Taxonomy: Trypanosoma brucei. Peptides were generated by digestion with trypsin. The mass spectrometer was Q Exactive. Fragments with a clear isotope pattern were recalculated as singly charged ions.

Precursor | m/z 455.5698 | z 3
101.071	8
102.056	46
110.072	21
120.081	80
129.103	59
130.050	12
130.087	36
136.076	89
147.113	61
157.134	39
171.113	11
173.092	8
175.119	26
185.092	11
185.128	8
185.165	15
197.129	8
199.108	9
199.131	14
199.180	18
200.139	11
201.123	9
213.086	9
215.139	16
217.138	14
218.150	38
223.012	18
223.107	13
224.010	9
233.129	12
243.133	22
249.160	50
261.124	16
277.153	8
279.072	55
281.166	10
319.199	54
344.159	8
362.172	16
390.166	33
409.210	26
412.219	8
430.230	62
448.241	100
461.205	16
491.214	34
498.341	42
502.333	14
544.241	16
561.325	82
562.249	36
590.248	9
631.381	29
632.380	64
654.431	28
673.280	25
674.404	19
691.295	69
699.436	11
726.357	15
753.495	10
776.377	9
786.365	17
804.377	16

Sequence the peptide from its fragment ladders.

Since the precursor at m/z 455.5698 has charge 3+, its neutral mass is 1363.688 Da.

For the y series, read from the C-terminus and start from water plus a proton (19.018):
y1 147.113: +128.095 = K
y2 218.150: +71.037 = A
y3 319.199: +101.049 = T
y4 448.241: +129.042 = E
y5 561.325: +113.084 = L/I
y6 674.404: +113.079 = L/I
Remainder from the last y ion to MH+: 690.29 = an unresolved gap

b ladder (N-terminus first), start = proton (1.007):
b2 199.108: +198.101 = a gap that could be P + T
b3 362.172: +163.064 = Y
b4 491.214: +129.042 = E
b5 562.249: +71.035 = A
b6 691.295: +129.046 = E
b7 804.377: +113.082 = L/I

Sequence with mass gaps: [198.101]YEAELLETAK. L = Leu or Ile.

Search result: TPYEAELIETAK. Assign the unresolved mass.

- TP: calculated 198.100, observed 198.101
Total: 1363.687 Da calculated, 1363.688 Da from the precursor.

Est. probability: 98%
Peak annotations: 147.113 -> y1, 218.150 -> y2, 319.199 -> y3, 448.241 -> y4, 561.325 -> y5, 281.166 -> y5++, 674.404 -> y6, 199.108 -> b2, 362.172 -> b3, 491.214 -> b4, 562.249 -> b5, 691.295 -> b6, 804.377 -> b7, 129.103 -> y1-H2O, 130.087 -> y1-NH3, 200.139 -> y2-H2O, 201.123 -> y2-NH3, 430.230 -> y4-H2O, 344.159 -> b3-H2O, 544.241 -> b5-H2O, 673.280 -> b6-H2O, 786.365 -> b7-H2O, 171.113 -> a2, 173.092 -> internal TA, 215.139 -> internal EL-CO, 233.129 -> internal PY-CO, 243.133 -> internal EL, 261.124 -> internal PY, 390.166 -> internal PYE, 461.205 -> internal PYEA, 590.248 -> internal PYEAE, 102.056 -> immonium E, 136.076 -> immonium Y